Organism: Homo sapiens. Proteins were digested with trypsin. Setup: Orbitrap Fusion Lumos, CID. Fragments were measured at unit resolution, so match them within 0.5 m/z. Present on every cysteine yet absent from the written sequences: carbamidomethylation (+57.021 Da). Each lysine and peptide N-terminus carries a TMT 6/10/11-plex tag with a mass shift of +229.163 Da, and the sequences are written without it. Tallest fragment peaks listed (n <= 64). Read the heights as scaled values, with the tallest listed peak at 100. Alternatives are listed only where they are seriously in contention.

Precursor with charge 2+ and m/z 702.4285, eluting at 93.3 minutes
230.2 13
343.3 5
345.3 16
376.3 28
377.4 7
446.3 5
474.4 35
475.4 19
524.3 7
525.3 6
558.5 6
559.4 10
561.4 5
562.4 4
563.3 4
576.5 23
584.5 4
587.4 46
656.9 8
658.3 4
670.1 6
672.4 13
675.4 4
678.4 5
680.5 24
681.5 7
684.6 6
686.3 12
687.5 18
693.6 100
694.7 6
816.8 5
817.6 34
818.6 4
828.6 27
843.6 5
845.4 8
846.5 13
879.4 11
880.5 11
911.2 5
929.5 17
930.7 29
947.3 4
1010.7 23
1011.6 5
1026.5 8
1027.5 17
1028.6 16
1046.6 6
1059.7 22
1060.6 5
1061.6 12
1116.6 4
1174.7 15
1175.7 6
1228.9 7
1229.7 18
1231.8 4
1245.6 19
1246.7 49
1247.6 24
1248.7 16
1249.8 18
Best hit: DEILQTVK
Confidence: secure, 99%
Competing matches: none
Formula: C57[13C]8H112N12[15N]2O19
Theoretical neutral mass: 1402.8437 Da
Precursor mass error: -0.9 ppm
Taxon: Homo sapiens
Precursor neutral mass: 1402.842 Da
Stretches of unproven order: L4-Q5
Peak labels:
376.3 y1
475.4 y2
576.5 y3
817.6 y5
930.7 y6
1059.7 y7
345.3 b1
474.4 b2
587.4 b3
828.6 b5
929.5 b6
558.5 y3-H2O
687.5 y4-NH3
1010.7 b7-H2O
446.3 a2
559.4 a3 or y3-NH3
693.6 precursor-H2O²⁺
377.4 y1+i
818.6 y5+i
1060.6 y7+i